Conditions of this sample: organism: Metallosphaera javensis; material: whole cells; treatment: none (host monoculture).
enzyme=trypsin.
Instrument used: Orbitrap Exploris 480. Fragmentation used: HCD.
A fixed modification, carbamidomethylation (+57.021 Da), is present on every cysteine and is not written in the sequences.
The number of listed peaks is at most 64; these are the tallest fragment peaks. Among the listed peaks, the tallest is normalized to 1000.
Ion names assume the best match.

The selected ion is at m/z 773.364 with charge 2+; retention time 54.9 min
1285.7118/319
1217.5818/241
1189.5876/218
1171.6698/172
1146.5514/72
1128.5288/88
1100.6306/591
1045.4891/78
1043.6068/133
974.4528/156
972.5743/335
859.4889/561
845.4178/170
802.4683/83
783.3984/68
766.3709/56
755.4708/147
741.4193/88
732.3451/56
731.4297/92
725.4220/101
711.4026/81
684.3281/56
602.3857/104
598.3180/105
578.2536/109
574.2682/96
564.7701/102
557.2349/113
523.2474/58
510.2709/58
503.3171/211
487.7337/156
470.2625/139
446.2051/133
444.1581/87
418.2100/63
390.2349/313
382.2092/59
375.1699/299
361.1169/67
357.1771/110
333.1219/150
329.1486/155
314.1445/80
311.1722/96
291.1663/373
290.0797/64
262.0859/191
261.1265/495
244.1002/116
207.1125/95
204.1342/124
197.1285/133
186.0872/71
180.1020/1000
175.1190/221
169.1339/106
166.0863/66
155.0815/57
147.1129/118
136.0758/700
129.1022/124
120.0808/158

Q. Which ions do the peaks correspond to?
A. 166.0863: y1; 329.1486: y2; 578.2536: b4; 732.3451: b6; 845.4178: b7; 974.4528: b8; 487.7337: b8^2; 1045.4891: b9; 523.2474: b9^2; 1146.5514: b10; 1217.5818: b11; 1128.5288: b10-H2O; 564.7701: b10-H2O^2; 1189.5876: a11; 120.0808: imm(F); 136.0758: imm(Y)

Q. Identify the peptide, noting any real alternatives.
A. YREEPGLEATAYF
Confidence: 0.99
Next best: none

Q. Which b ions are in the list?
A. b4, b6, b7, b8, b9, b10 and b11.

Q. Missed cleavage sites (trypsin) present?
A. Yes, 1: after R2.

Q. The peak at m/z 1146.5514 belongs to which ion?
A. The signal at m/z 1146.5514 corresponds to b10, namely the first 10 residues (YREEPGLEAT), charge 1+.

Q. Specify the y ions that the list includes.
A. y1 and y2.